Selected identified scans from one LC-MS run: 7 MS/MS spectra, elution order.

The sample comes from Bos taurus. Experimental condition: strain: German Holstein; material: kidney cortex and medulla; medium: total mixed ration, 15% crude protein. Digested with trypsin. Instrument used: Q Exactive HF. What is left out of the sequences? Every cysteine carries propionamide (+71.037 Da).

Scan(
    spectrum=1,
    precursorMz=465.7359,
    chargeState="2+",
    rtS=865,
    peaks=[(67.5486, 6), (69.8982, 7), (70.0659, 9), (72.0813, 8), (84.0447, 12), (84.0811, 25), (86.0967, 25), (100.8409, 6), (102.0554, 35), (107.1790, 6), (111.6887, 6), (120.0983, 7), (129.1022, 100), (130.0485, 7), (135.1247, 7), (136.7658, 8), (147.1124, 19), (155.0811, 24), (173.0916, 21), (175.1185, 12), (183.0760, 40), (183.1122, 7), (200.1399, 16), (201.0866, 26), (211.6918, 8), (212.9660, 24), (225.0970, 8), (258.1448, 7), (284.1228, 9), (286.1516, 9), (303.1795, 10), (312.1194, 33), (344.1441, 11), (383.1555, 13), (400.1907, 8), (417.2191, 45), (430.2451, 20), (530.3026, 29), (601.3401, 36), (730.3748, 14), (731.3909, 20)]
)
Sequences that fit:
1. EAEALNQR, 99%
Theoretical neutral mass: 929.4567 Da; Share of listed intensity explained: 48%; Backbone bonds with an ion: 6 of 7; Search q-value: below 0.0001
Annotated peaks:
417.22	y3
183.08	b2-H2O
601.34	y5
102.06	a1
312.12	b3-H2O
530.30	y4
201.09	b2
86.10	imm. L/I
173.09	a2
383.16	b4-H2O
84.04	imm. E-H2O
175.12	y1
303.18	y2
286.15	y2-NH3
400.19	y3-NH3

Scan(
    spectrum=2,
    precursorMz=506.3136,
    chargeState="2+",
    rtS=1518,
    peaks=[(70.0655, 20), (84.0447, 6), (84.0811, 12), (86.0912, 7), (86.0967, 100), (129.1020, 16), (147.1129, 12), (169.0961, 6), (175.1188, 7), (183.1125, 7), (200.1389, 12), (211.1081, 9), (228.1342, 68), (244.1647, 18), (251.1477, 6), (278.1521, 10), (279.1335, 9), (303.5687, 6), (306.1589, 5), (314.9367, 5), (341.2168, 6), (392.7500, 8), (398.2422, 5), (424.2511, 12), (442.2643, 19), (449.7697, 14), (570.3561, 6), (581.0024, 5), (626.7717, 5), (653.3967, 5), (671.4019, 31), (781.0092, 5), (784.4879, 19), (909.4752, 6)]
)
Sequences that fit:
1. LNITKPTPK, 99%
Theoretical neutral mass: 1010.6124 Da; Share of listed intensity explained: 80%; Backbone bonds with an ion: 7 of 8; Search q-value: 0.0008
Annotated peaks:
86.10	imm. L/I
228.13	b2
671.40	y6
70.07	imm. P
784.49	y7
442.26	b4
244.16	y2
129.10	y1-H2O
449.77	y8++
147.11	y1
84.08	imm. K-NH3
424.25	b4-H2O
200.14	a2
211.11	b2-NH3
392.75	y7++
341.22	b3
570.36	b5
653.40	y6-H2O

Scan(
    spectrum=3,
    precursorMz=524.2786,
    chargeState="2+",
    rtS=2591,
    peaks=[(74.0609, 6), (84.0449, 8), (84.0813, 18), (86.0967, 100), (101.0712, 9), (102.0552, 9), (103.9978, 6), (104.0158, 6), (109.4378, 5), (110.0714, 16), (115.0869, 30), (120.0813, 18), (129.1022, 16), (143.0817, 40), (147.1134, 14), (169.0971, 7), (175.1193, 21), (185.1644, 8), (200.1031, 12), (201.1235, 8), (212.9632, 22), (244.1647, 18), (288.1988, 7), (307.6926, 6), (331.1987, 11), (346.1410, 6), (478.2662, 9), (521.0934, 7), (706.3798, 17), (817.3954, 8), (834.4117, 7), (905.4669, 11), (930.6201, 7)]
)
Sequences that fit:
1. AAAQDIFSPK, 99%
Theoretical neutral mass: 1046.5397 Da; Share of listed intensity explained: 67%; Backbone bonds with an ion: 6 of 9; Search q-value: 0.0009
Annotated peaks:
86.10	imm. L/I
143.08	b2
115.09	a2
244.16	y2
84.08	imm. K-NH3
120.08	imm. F
706.38	y6
129.10	y1-H2O
147.11	y1
200.10	internal AQ
331.20	y3
905.47	y8
101.07	imm. Q
478.27	y4
84.04	imm. Q-NH3

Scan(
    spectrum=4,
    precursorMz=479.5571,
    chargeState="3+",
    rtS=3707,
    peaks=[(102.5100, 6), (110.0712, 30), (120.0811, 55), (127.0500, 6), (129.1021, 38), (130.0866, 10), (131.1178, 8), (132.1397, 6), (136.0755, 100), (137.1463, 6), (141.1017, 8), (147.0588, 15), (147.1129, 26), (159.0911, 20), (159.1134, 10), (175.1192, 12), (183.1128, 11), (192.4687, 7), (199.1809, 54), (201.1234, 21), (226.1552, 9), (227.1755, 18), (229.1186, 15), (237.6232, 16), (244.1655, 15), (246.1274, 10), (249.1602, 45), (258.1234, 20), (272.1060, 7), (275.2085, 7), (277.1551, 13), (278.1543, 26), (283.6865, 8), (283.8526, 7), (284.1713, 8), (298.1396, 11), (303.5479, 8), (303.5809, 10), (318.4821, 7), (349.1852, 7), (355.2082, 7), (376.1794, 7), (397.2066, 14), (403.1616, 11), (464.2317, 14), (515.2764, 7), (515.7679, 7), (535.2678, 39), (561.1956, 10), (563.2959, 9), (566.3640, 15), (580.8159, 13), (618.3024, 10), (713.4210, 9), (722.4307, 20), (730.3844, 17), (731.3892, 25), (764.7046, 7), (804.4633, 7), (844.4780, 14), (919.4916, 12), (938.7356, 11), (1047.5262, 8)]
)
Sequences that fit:
1. VECVGDDIAWMK, 99%
Theoretical neutral mass: 1435.6476 Da; Share of listed intensity explained: 22%; Backbone bonds with an ion: 6 of 11; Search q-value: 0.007
Annotated peaks:
535.27	y4
129.10	y1-H2O
278.15	y2
147.11	y1
201.12	a2
159.09	imm. W
229.12	b2
464.23	y3
403.16	b3
130.09	y1-NH3

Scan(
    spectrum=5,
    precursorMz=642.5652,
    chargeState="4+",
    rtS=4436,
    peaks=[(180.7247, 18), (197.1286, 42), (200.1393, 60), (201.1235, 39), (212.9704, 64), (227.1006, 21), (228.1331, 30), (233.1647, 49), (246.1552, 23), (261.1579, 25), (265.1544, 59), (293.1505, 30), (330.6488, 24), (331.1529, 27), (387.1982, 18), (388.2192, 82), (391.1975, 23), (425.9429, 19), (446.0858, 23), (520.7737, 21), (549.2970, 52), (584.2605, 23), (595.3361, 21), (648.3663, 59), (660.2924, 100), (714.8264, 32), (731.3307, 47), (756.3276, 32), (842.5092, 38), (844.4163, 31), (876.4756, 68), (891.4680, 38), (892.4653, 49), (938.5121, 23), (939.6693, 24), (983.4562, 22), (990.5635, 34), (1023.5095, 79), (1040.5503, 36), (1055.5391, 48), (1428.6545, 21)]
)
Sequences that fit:
1. FNDEHIPESPYVVPVIAPSDDAR, 90%
Theoretical neutral mass: 2566.2340 Da; Share of listed intensity explained: 28%; Backbone bonds with an ion: 7 of 22; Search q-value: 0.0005
Annotated peaks:
660.29	y6
1023.51	y10-NH3
731.33	y7
1040.55	y10
714.83	b12++
756.33	b6
844.42	y8
330.65	y6++
246.16	y2
520.77	y10++
1428.65	b12

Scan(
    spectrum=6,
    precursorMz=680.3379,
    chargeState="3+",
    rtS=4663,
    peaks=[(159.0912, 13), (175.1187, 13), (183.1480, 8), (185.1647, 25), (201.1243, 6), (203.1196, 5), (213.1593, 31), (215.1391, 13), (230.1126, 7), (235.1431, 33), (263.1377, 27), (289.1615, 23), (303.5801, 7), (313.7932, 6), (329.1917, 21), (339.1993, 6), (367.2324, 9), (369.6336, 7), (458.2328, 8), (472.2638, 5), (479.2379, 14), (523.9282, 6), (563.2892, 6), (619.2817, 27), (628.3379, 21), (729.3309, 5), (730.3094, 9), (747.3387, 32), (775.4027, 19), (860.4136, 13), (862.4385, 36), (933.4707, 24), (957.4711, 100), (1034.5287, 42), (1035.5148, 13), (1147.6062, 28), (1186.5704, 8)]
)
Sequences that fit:
1. VYIGSFWTQPLQNTDNR, 99%
Theoretical neutral mass: 2037.9908 Da; Share of listed intensity explained: 49%; Backbone bonds with an ion: 8 of 16; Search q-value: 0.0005
Annotated peaks:
957.47	y8
235.14	a2
747.34	y6
263.14	b2
619.28	y5
289.16	y2
479.24	y8++
159.09	imm. W
175.12	y1
860.41	y7
730.31	y6-NH3
1186.57	y10
230.11	internal TQ
339.20	internal QPL
729.33	y6-H2O
Likely co-fragmented peptide: LVITASFGIEPGR/2 at m/z 680.39, with b2 213.16, y3 329.19, y4 458.23, y6 628.34, y7 775.40, y8 862.44, y9 933.47, y10 1034.53, y11 1147.61

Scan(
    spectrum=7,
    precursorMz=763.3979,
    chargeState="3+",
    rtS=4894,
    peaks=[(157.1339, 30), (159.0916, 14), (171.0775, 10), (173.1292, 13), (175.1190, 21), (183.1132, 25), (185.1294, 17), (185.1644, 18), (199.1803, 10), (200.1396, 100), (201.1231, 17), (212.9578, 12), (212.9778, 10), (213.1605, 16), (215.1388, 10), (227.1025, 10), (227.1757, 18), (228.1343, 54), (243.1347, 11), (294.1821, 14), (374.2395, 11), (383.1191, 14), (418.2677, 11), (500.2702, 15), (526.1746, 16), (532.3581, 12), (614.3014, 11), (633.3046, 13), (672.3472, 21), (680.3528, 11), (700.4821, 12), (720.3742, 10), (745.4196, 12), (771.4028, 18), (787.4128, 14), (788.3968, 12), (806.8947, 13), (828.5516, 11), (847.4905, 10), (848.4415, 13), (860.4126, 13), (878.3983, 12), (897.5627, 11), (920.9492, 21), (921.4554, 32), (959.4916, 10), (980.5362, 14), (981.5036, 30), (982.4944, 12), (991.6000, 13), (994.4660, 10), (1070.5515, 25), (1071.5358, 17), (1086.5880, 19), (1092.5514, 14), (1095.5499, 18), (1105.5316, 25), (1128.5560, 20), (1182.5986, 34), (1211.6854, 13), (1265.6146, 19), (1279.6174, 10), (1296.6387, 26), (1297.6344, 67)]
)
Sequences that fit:
1. RTPM[Oxidation]GIVLDALEQQEETITK, 90%
Theoretical neutral mass: 2287.1730 Da; Share of listed intensity explained: 16%; Backbone bonds with an ion: 8 of 19; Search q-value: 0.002
Annotated peaks:
981.50	b9-H2O
1070.55	b10
1105.53	y9
672.35	b6
771.40	b7
1071.54	b19++
500.27	b9++
848.44	y7
982.49	b9-NH3
720.37	y6